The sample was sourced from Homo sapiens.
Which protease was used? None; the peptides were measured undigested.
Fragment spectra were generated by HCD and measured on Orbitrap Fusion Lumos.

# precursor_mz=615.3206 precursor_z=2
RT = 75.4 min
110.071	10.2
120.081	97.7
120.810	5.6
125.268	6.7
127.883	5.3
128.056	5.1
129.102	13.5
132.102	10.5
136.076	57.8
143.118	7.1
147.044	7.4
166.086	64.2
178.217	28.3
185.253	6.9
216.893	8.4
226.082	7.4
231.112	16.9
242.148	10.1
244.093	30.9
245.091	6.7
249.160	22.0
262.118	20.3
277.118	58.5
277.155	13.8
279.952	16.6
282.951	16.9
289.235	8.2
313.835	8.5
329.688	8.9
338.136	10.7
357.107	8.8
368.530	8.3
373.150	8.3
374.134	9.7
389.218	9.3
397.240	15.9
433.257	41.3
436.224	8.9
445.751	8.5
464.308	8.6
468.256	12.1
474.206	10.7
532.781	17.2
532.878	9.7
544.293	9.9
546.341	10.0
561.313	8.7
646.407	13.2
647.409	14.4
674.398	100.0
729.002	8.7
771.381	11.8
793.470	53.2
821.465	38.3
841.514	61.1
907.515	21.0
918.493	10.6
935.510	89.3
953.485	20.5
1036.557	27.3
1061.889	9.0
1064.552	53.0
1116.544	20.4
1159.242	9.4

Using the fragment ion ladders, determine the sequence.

With m/z 615.3206 and charge 2+, the precursor has a neutral mass of 1228.627 Da.

y-ion ladder, read starting at the C-terminus, from H2O plus a proton (19.018):
y1 166.086: +147.068 = F
y 953.485: +787.399 = a gap that this step does not resolve
y 1116.544: +163.059 = Y
From: last y ion; to: whole peptide (MH+); difference: 113.09 = L/I

With a proton (1.007) as the starting point, the b ladder from the N-terminus reads:
b2 277.155: +276.148 = a gap that fits L/I + Y (order open)
b3 433.257: +156.102 = R
b4 546.341: +113.084 = L/I
b5 674.398: +128.057 = Q
b6 821.465: +147.067 = F
b7 935.510: +114.045 = N
b8 1064.552: +129.042 = E
The whole peptide (MH+ - H2O) lies 147.07 above the last b ion, matching F

LYRLQFNEF is the matched peptide, and its calculated mass is 1228.624 Da. Caveat: nothing in these steps tells L from I.

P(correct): 99%
Peak identities: 674.398: b5, 120.081: immonium F, 935.510: b7, 166.086: y1, 277.118: y2-H2O, 136.076: immonium Y, 793.470: a6, 1064.552: b8, 433.257: b3, 821.465: b6, 244.093: NE internal, 1036.557: a8, 249.160: a2, 907.515: a7, 953.485: y7, 1116.544: y8, 262.118: FN internal, 532.781: b8++, 277.155: b2, 646.407: a5, 468.256: b7++, 918.493: b7-NH3, 242.148: LQ internal, 546.341: b4, 389.218: LQF internal, 561.313: YRLQ internal, 226.082: NE-H2O internal